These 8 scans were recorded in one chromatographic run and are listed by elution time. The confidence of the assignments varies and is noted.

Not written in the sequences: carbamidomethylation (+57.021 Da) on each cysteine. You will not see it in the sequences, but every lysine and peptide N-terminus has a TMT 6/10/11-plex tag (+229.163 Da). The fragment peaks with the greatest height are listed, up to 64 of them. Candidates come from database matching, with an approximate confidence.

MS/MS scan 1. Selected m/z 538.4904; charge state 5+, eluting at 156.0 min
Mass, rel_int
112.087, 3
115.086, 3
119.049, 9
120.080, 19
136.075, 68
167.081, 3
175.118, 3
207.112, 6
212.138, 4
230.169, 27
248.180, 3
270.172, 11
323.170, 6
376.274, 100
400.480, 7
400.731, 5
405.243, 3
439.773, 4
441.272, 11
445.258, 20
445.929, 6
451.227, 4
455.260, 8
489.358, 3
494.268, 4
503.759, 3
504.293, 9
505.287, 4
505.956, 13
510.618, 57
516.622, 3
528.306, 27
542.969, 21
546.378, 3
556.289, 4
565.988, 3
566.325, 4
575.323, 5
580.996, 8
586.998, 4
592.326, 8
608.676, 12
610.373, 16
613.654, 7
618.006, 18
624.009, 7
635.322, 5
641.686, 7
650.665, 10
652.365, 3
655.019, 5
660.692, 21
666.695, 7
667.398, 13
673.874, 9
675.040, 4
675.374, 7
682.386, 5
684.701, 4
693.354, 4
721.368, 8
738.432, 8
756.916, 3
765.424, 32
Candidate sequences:
  TGGFEERKPS[Phospho]PPQAGAYK at M+1 (99%)
Mods: phosphorylation on S10
Theoretical neutral mass: 2686.4089 Da
Intensity explained: 52%
Protein: Parkin-co-regulated gene product (PACRG, B1B601)
Position in protein: 94-111
Interpreted peaks: y1 (376.27) | y2(2+) (270.17) | y3 (610.37) | y4 (667.40) | y5 (738.43) | b3 (445.26) | b4 (592.33) | b5 (721.37) | b7(2+) (503.76) | b8(2+) (682.39) | b8(3+) (455.26) | b13(3+) (650.67) | b15(3+) (693.35) | b8-NH3(2+) (673.87) | b10-H3PO4(2+) (765.42) | internal PPQ (323.17) | internal PPQAG (451.23) | imm R-NH3 (112.09) | imm F (120.08) | imm Y (136.08) | cleaved tag (230.17)

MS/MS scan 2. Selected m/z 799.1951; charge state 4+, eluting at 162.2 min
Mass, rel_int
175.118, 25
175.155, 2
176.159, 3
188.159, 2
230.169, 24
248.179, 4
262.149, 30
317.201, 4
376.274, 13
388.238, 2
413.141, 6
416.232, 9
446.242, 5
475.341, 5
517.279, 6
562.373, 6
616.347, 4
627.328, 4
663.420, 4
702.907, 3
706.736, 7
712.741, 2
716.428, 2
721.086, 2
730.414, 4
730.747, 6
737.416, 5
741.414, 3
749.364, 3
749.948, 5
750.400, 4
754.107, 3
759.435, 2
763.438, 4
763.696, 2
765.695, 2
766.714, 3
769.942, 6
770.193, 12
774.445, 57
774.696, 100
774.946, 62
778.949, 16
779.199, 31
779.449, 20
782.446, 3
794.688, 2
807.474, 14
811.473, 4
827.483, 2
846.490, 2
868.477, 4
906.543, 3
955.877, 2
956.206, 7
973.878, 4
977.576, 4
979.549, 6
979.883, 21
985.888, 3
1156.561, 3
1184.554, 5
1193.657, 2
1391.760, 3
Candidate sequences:
  SEAVGSTSVKS[Phospho]AKSEAVGSTSVK at M+1 (60%)
  SEAVGS[Phospho]TSVKSAKSEAVGSTSVK at M+1 (15%)
  SEAVGSTS[Phospho]VKSAKSEAVGSTSVK at M+1 (10%)
  SEAVGST[Phospho]SVKSAKSEAVGSTSVK at M+1 (10%)
Same sequence; the site is what is uncertain.
Protein: Uncharacterized protein (CHLRE_10g450450v5, A0A2K3DB52)
Interpreted peaks under the best match: y1 (376.27) | y2 (475.34) | y3 (562.37) | y4 (663.42) | y6 (807.47) | y7 (906.54) | y8 (977.58) | y10 (1193.66) | y12(2+) (811.47) | b1 (317.20) | b2 (446.24) | b3 (517.28) | b4 (616.35) | b10(2+) (702.91) | b11-H3PO4(2+) (737.42) | prec-H3PO4(4+) (774.45) | prec-NH3(4+) (794.69) | cleaved tag (230.17) | prec-H3PO4(4+) 13C (774.70) | prec-H3PO4(4+) 13C2 (774.95)

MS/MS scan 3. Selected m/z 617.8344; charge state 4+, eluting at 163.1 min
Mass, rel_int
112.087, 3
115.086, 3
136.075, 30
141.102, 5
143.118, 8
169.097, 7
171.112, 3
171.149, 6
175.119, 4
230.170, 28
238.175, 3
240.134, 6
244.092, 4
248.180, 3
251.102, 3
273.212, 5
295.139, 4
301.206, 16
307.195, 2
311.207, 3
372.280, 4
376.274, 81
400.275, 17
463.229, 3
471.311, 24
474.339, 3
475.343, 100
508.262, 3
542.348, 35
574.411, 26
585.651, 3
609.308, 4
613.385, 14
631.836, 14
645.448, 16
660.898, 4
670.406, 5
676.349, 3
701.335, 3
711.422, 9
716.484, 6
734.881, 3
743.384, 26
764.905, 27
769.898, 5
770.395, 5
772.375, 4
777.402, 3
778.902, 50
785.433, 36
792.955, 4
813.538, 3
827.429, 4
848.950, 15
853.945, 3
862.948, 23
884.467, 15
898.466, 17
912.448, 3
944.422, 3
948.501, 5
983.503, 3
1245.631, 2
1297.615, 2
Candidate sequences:
  AVAAAGDYTGRPGS[Phospho]APAAVVK at M+1 (99%)
Mods: phosphorylation on S14
Theoretical neutral mass: 2466.3038 Da
Intensity explained: 82%
Protein: Flagellar associated protein (CHLRE_05g245701v5, A0A2K3DS96)
Position in protein: 551-571
Interpreted peaks: y1 (376.27) | y2 (475.34) | y2(2+) (238.18) | y3 (574.41) | y4 (645.45) | y5 (716.48) | y6 (813.54) | b1 (301.21) | b2 (400.28) | b3 (471.31) | b4 (542.35) | b5 (613.39) | b6 (670.41) | b7 (785.43) | b8 (948.50) | b11(2+) (631.84) | y12-H3PO4(2+) (660.90) | y13-H3PO4(2+) (711.42) | y14-H3PO4(2+) (792.96) | b11-NH3 (1245.63) | b14-H3PO4(2+) (743.38) | b15-H3PO4(2+) (778.90) | b16-H3PO4(2+) (827.43) | b17-H3PO4(2+) (862.95) | b18-H3PO4(2+) (898.47) | a1 (273.21) | a2 (372.28) | internal AP-CO (141.10) | internal VA-CO (143.12) | internal AP (169.10) | internal VA (171.11) | internal APA (240.13) | internal AGD (244.09) | imm R-NH3 (112.09) | imm Y (136.08) | cleaved tag (230.17)

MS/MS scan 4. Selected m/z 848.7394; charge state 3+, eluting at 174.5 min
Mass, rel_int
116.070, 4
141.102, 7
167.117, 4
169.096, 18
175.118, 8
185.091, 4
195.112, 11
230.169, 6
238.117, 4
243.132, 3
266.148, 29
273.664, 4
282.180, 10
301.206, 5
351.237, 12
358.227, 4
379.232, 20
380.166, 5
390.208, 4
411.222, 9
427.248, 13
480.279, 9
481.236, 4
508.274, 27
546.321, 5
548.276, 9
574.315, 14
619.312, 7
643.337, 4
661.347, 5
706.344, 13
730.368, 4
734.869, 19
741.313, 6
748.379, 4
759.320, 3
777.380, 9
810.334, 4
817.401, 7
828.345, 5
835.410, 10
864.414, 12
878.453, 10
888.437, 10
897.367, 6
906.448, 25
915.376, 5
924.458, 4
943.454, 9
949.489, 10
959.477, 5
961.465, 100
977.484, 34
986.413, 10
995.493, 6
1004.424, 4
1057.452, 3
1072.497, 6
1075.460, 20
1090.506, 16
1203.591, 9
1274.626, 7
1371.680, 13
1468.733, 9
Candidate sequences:
  AGS[Phospho]FSSSAAPPALEPSASAGTGASR at M+1 (99%)
Mods: phosphorylation on S3
Theoretical neutral mass: 2542.1904 Da
Intensity explained: 84%
Protein: Uncharacterized protein (CHLRE_06g308650v5, A0A2K3DRI4)
Position in protein: 311-335
Interpreted peaks: y1 (175.12) | y4 (390.21) | y6 (548.28) | y7 (619.31) | y8 (706.34) | y9 (777.38) | y10 (864.41) | y11 (961.47) | y11(2+) (481.24) | y12 (1090.51) | y13 (1203.59) | y14 (1274.63) | y15 (1371.68) | y16 (1468.73) | y16(2+) (734.87) | b1 (301.21) | b2 (358.23) | b5 (759.32) | b8 (1004.42) | b9 (1075.46) | y11-H2O (943.45) | y12-H2O (1072.50) | b3-H3PO4 (427.25) | b4-H3PO4 (574.32) | b5-H3PO4 (661.35) | b5-H2O (741.31) | b6-H3PO4 (748.38) | b6-H2O (828.35) | b7-H3PO4 (835.41) | b7-H2O (915.38) | b8-H3PO4 (906.45) | b8-H2O (986.41) | b9-H3PO4 (977.48) | b9-H2O (1057.45) | internal AP-CO (141.10) | internal PP-CO (167.12) | internal AP (169.10) | internal PS (185.09) | internal PP (195.11) | internal LE (243.13) | internal APP (266.15) | internal PAL (282.18) | internal PPAL (379.23) | internal PALE (411.22) | internal PPALE (508.27) | cleaved tag (230.17)

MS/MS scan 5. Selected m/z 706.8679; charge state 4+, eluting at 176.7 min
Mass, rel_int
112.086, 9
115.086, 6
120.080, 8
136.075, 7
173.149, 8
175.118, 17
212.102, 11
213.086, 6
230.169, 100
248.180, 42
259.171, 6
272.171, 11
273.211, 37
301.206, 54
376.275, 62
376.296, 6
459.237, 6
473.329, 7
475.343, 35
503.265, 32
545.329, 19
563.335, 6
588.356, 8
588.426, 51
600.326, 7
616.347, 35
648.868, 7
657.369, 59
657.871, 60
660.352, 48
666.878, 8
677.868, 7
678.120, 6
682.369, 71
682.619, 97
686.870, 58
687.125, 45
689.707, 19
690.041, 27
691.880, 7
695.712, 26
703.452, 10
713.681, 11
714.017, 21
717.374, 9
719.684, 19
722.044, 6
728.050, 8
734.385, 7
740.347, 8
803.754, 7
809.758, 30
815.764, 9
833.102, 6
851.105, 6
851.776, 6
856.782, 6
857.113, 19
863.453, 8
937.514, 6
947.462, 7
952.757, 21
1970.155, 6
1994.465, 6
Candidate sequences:
  APFN[Deamidated]GT[Phospho]EQLRSPNRNEDLVK (90%)
Mods: deamidation on N4 and phosphorylation on T6
Theoretical neutral mass: 2823.4322 Da
Intensity explained: 54%
Protein: EF-hand domain-containing protein (CHLRE_10g466650v5, A8I1S7)
Position in protein: 122-141
Interpreted peaks: y1 (376.28) | y2 (475.34) | y3 (588.43) | y4 (703.45) | y9(2+) (657.37) | b1 (301.21) | b3 (545.33) | b4 (660.35) | b5 (717.37) | y8-NH3(2+) (600.33) | y10-H2O(2+) (691.88) | a1 (273.21) | prec-H3PO4(4+) (682.37) | imm R-NH3 (112.09) | imm F (120.08) | cleaved tag (230.17) | y9(2+) 13C (657.87) | prec-H3PO4(4+) 13C (682.62)

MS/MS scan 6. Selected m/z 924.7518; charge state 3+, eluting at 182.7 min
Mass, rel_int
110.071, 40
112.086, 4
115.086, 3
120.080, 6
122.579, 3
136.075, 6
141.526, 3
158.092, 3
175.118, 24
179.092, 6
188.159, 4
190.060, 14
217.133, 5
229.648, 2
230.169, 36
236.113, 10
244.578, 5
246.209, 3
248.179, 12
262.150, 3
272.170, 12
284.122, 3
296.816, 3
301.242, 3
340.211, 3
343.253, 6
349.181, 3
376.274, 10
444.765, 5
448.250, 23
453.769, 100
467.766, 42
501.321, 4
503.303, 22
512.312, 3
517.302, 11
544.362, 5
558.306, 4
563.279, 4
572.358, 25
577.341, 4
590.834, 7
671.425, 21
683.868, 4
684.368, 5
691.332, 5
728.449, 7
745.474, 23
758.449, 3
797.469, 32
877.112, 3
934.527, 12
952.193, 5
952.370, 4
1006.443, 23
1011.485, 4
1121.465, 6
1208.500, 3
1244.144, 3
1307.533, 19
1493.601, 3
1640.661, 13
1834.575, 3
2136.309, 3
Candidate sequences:
  LTGAVGS[Phospho]HVFADGEDGEEQDVSSR at M+1 (99%)
Mods: phosphorylation on S7
Theoretical neutral mass: 2770.2286 Da
Intensity explained: 57%
Protein: Uncharacterized protein (CHLRE_09g389150v5, A0A2K3DDM6)
Position in protein: 496-519
Interpreted peaks: y1 (175.12) | y2 (262.15) | y3 (349.18) | y4 (448.25) | y5 (563.28) | y6 (691.33) | y9 (1006.44) | y10 (1121.47) | y12 (1307.53) | y14 (1493.60) | y15 (1640.66) | b1 (343.25) | b3 (501.32) | b4 (572.36) | b5 (671.43) | b6 (728.45) | y1-NH3 (158.09) | b7-H3PO4 (797.47) | b8-H3PO4 (934.53) | b8-H3PO4(2+) (467.77) | b9-H3PO4(2+) (517.30) | b10-H3PO4(2+) (590.83) | b12-H3PO4(2+) (683.87) | a4 (544.36) | imm H (110.07) | imm R-NH3 (112.09) | imm F (120.08) | cleaved tag (230.17) | b12-H3PO4(2+) 13C (684.37)

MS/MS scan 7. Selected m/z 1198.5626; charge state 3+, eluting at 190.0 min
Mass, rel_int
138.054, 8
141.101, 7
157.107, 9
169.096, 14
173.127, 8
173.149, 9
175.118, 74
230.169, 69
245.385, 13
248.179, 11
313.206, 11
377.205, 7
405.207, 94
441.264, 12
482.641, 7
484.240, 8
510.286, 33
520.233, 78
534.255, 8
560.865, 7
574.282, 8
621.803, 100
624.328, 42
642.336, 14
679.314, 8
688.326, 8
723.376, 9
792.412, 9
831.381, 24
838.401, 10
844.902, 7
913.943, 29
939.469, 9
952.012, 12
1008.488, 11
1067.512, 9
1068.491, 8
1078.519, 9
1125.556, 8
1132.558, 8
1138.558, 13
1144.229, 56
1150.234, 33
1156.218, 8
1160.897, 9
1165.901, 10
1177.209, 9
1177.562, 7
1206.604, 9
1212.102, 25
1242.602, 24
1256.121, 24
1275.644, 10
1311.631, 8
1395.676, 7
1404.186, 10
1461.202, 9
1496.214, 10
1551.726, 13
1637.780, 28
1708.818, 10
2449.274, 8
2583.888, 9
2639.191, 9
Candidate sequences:
  M[Oxidation]QS[Phospho]NPAESPAVSIETPASLDSAPRPVDDTER at M+1 (85%)
Mods: oxidation on M1 and phosphorylation on S3
Theoretical neutral mass: 3591.6603 Da
Intensity explained: 56%
Protein: Phosphodiesterase (CHLRE_02g143350v5, A0A2K3E413)
Position in protein: 1067-1097
Interpreted peaks: y1 (175.12) | y3 (405.21) | y4 (520.23) | y7 (831.38) | y11 (1242.60) | y11(2+) (621.80) | y12(2+) (679.31) | y17(2+) (913.94) | y20(2+) (1078.52) | y23(2+) (1212.10) | y27(2+) (1404.19) | y28(2+) (1461.20) | b1 (377.21) | y1-H2O (157.11) | y9-NH3 (1067.51) | y9-NH3(2+) (534.26) | y16-NH3 (1708.82) | y25-NH3(2+) (1311.63) | y27-NH3(2+) (1395.68) | b2-CH4SO (441.26) | b3-H3PO4 (574.28) | b4-H3PO4 (688.33) | internal PA-CO (141.10) | internal PA (169.10) | internal PASLD (484.24) | cleaved tag (230.17)

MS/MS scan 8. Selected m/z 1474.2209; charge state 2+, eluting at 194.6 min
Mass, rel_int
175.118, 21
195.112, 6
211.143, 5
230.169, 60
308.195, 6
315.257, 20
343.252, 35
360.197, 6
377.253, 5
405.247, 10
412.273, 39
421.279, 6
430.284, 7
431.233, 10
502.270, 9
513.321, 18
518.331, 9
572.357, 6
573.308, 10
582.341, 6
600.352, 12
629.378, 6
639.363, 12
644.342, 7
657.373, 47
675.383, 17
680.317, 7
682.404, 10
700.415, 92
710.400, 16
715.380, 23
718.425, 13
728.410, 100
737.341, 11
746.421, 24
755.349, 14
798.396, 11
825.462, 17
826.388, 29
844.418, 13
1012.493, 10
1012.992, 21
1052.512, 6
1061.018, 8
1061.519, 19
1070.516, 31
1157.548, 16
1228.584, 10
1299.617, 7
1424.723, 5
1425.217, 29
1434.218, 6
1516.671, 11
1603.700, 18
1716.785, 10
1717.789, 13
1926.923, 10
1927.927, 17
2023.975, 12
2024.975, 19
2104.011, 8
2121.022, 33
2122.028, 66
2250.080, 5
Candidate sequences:
  LST[Phospho]SGAPPPILSGCAASPEEAAAAAGQR at M+1 (45%)
  LS[Phospho]TSGAPPPILSGCAASPEEAAAAAGQR at M+1 (40%)
  LSTS[Phospho]GAPPPILSGCAASPEEAAAAAGQR at M+1 (15%)
Same sequence; the site is what is uncertain.
Protein: AAA+ ATPase domain-containing protein (CHLRE_17g747247v5, A0A2K3CS49)
Position in protein: 993-1020
Interpreted peaks under the best match: y1 (175.12) | y3 (360.20) | y4 (431.23) | y5 (502.27) | y6 (573.31) | y7 (644.34) | y8 (715.38) | y9 (844.42) | y11 (1070.52) | y12 (1157.55) | y13 (1228.58) | y14 (1299.62) | y16 (1516.67) | y17 (1603.70) | y18 (1716.79) | y20 (1926.92) | y21 (2023.98) | y21(2+) (1012.49) | y22 (2121.02) | y22(2+) (1061.02) | b1 (343.25) | b2 (430.28) | b5 (755.35) | b6 (826.39) | y11-H2O (1052.51) | y22-NH3 (2104.01) | b2-H2O (412.27) | b3-H3PO4 (513.32) | b4-H3PO4 (600.35) | b4-H2O (680.32) | b5-H3PO4 (657.37) | b5-H2O (737.34) | b6-H3PO4 (728.41) | b7-H3PO4 (825.46) | a1 (315.26) | a6 (798.40) | prec-H3PO4(2+) (1424.72) | internal PP (195.11) | internal PI (211.14) | internal PPI (308.20) | internal PPPI (405.25) | internal PPIL (421.28) | internal PPPIL (518.33) | cleaved tag (230.17) | y21(2+) 13C (1012.99) | y22(2+) 13C (1061.52) | prec-H3PO4(2+) 13C (1425.22) | y18 13C (1717.79) | y20 13C (1927.93) | y21 13C (2024.98) | y22 13C (2122.03)

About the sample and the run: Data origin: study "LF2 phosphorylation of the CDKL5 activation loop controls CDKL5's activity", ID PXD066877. Sample origin: Chlamydomonas reinhardtii. Sample details: method: TMT 6-plex, Q Exactive Plus. The peptides result from digestion with trypsin. The data were collected using HCD fragmentation.